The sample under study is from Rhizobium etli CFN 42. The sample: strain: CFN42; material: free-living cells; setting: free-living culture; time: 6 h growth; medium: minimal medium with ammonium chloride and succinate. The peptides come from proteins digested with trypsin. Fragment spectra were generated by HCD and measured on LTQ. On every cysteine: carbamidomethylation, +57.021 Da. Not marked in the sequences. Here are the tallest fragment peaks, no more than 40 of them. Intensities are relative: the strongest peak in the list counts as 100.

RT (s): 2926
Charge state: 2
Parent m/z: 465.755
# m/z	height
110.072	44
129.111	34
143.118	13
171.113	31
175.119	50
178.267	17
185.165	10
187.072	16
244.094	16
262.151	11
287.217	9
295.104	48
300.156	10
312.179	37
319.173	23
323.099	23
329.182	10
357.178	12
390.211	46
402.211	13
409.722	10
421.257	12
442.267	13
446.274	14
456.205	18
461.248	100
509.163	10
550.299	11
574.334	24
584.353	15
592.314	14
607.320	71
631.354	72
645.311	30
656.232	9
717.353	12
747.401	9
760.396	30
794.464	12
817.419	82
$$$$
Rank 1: LGEGLAASGR
Conf.: firm
Lower-ranked matches: none
PTMs: none | Calculated mass: 929.4930 Da | Intensity explained: 51% | Cleavages seen: 8 of 9 | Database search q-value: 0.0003 | Protein: Exopolyphosphatase protein (ppx1, Q2KC37) | Protein's organism: Rhizobium etli | Precursor neutral mass: 929.495 Da
Annotation:
a2 143.12
b2 171.11
y1 175.12
internal-GE 187.07
internal-GEG 244.09
b3 300.16
y3 319.17
a4 329.18
b4 357.18
y4 390.21
y5 461.25
y6 574.33
y7 631.35
y8 760.40
y9 817.42